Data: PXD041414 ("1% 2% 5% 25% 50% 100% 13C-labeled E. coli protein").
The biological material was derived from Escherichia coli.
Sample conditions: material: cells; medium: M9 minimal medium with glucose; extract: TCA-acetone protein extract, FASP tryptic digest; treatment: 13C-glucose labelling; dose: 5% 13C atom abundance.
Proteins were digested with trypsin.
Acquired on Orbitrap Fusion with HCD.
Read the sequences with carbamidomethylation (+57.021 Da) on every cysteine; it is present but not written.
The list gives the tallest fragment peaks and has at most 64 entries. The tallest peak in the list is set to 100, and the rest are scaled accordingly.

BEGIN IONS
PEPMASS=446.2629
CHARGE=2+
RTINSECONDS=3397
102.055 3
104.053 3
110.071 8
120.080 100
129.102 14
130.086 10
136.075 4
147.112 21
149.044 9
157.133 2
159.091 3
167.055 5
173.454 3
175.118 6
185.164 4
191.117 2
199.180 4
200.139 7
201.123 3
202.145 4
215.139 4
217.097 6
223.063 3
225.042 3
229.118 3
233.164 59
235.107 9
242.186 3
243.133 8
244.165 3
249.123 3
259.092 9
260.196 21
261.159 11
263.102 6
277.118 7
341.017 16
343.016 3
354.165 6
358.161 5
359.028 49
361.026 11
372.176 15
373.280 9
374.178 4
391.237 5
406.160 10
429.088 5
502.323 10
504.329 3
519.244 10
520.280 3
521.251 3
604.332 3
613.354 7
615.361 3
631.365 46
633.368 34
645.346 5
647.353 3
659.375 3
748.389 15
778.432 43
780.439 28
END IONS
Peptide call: LFEELLK - confident
Modified residues: none | Calculated monoisotopic mass: 890.5113 Da | Precursor mass error: -0.1 ppm | Backbone bonds with an ion: 6 of 6 | Protein: HTH-type transcriptional regulator DicA (dicA, P06966) | Protein positions: 121-127 | Organism: Escherichia coli
Peaks accounted for: {"E immonium": 102.055, "F immonium": 120.080, "y(1)-H2O": 129.102, "y(1)-NH3": 130.086, "y(1)": 147.112, "int EL-CO": 215.139, "a(2)": 233.164, "y(2)-H2O": 242.186, "int EL": 243.133, "int FE-CO": 249.123, "int EE": 259.092, "y(2)": 260.196, "b(2)": 261.159, "int FE": 277.118, "int EEL-H2O": 354.165, "int EEL": 372.176, "y(3)": 373.280, "int FEE": 406.160, "y(4)": 502.323, "b(4)": 519.244, "y(5)-H2O": 613.354, "y(5)": 631.365, "y(6)": 778.432}